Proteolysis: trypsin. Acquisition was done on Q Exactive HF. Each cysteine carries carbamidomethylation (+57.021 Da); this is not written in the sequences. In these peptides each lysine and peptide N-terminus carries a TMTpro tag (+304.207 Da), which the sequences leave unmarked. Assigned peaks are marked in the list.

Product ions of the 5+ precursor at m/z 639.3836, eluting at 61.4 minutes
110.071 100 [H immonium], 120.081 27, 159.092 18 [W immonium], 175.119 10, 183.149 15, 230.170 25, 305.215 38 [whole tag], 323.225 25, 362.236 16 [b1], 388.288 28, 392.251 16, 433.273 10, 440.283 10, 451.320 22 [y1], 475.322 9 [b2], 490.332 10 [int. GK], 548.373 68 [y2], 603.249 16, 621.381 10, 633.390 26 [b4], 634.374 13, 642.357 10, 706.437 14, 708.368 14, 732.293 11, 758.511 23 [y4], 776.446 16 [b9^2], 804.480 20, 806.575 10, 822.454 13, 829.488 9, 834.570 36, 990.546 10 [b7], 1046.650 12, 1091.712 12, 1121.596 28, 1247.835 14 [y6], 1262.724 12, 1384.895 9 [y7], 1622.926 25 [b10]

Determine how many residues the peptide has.
18 residues.

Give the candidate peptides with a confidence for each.
GITGIEDKEAWHGKPLPK (confidence 0.99)

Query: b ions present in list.
b1, b2, b4, b7, b9 and b10.

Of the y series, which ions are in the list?
y1, y2, y4, y6 and y7.

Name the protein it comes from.
Transketolase (Tkt, P50137), residues 247 to 264.

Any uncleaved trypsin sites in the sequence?
1, located after K8.